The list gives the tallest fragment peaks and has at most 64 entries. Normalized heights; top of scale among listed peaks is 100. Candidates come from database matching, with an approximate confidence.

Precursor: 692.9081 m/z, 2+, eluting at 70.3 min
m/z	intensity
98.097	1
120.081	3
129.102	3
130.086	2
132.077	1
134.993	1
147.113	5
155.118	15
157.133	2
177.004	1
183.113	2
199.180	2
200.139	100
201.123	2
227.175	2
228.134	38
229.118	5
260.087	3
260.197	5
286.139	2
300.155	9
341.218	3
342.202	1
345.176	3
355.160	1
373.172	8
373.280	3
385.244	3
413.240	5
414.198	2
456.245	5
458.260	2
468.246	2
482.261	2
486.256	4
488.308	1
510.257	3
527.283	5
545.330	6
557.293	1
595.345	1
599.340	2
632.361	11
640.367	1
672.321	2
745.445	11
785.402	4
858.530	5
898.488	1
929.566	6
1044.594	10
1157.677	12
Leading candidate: (+57.02)-GIIDAILSGDILK
Confidence: 70%
Measured neutral mass: 1383.802 Da
Annotation:
98.097	1	unassigned
120.081	3	unassigned
129.102	3	y1-H2O
130.086	2	y1-NH3
132.077	1	unassigned
134.993	1	unassigned
147.113	5	y1
155.118	15	unassigned
157.133	2	unassigned
177.004	1	unassigned
183.113	2	internal LS-H2O
199.180	2	internal II-CO
200.139	100	a2
201.123	2	internal LS
227.175	2	internal II
228.134	38	b2
229.118	5	internal ID
260.087	3	internal SGD
260.197	5	y2
286.139	2	internal GDI
300.155	9	internal IDA
341.218	3	b3
342.202	1	internal IID
345.176	3	unassigned
355.160	1	unassigned
373.172	8	internal LSGD
373.280	3	y3
385.244	3	internal AILS
413.240	5	internal IIDA
414.198	2	unassigned
456.245	5	b4
458.260	2	unassigned
468.246	2	unassigned
482.261	2	unassigned
486.256	4	unassigned
488.308	1	y4
510.257	3	unassigned
527.283	5	b5
545.330	6	y5
557.293	1	unassigned
595.345	1	unassigned
599.340	2	unassigned
632.361	11	y6
640.367	1	b6
672.321	2	unassigned
745.445	11	y7
785.402	4	unassigned
858.530	5	y8
898.488	1	unassigned
929.566	6	y9
1044.594	10	y10
1157.677	12	y11

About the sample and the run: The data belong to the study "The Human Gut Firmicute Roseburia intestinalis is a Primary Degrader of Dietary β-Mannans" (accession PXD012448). The material is from Roseburia intestinalis L1-82. The proteins were cleaved with trypsin. Acquisition: HCD on Q Exactive.